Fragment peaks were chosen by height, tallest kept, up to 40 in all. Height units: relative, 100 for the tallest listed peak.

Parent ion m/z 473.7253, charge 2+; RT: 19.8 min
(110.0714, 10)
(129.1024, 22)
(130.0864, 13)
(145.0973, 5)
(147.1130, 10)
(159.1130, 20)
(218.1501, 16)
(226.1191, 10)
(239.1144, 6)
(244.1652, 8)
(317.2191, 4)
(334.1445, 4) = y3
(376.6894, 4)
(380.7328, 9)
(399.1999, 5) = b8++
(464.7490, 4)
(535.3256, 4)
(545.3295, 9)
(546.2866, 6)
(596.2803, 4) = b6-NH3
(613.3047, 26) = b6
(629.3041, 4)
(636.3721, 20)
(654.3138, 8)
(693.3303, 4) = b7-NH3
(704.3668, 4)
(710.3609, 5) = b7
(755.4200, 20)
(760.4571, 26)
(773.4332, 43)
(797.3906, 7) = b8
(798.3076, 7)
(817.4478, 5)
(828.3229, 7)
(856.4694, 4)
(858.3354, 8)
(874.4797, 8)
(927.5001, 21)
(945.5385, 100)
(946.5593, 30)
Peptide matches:
1. GPSRTNPSM: high, 90%
Monoisotopic mass: 945.4338 Da | Mass error: +2.4 ppm | Share of listed intensity explained: 10% | Bonds covered: 3 of 8 | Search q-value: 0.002 | Protein match: Vacuolar protein sorting-associated protein 4A (VPS4A, Q9UN37) | Location: 360-368 | Measured neutral mass: 945.436 Da | Order not shown by the fragments: G1-N6
Further peaks fit a co-eluting peptide: ATHTAFVAK (2+), giving y1 147.11, y2 218.15, y3 317.22, y5 535.33, b6 629.30, y6 636.37, y7 773.43, y8 874.48

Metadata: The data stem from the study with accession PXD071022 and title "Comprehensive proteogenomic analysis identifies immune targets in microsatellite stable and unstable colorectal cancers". The sample analysed here came from Homo sapiens. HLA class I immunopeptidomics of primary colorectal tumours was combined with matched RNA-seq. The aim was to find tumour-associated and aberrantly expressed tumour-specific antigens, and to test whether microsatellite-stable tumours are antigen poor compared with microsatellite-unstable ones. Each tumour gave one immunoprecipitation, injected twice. The workflow contained no protease digestion step. Spectra from Orbitrap Ascend.